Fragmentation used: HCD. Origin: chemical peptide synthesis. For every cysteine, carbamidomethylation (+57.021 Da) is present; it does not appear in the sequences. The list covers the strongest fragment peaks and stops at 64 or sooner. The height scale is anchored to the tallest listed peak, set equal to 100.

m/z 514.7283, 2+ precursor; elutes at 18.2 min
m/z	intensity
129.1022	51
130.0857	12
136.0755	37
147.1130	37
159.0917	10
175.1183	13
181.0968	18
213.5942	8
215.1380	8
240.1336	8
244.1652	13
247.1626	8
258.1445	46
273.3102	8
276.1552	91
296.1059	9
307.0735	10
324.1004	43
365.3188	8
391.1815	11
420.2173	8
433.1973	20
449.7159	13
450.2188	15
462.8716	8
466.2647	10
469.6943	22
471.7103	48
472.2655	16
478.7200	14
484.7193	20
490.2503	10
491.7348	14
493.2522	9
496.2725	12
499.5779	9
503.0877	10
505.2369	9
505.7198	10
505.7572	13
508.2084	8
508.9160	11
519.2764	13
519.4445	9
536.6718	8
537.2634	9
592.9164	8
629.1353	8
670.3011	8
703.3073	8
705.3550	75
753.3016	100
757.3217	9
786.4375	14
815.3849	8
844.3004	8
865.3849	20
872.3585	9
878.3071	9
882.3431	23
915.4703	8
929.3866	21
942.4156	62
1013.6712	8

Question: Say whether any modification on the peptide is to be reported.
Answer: No modifications to list.

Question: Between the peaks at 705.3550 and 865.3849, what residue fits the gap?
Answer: Gap 160.0299: cysteine (C) with carbamidomethylation, residue mass 160.0306.

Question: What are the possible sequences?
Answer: YCWKDEK
ID confidence: 99%

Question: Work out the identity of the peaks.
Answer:
129.1022 → y1-H2O
130.0857 → y1-NH3
136.0755 → imm(Y)
147.1130 → y1
159.0917 → imm(W)
258.1445 → y2-H2O
276.1552 → y2
296.1059 → a2
324.1004 → b2
391.1815 → y3
433.1973 → y6++
505.7198 → precursor-H2O++
519.2764 → y4
705.3550 → y5
753.3016 → b5
865.3849 → y6
882.3431 → b6

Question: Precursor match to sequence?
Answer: Calculated m/z 514.7289 implies an error of -1.2 ppm.

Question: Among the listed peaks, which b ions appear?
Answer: b2, b5 and b6.

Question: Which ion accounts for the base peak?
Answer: m/z: 753.3016 | Ion: b5 | Description: the first 5 residues (YCWKD), charge 1+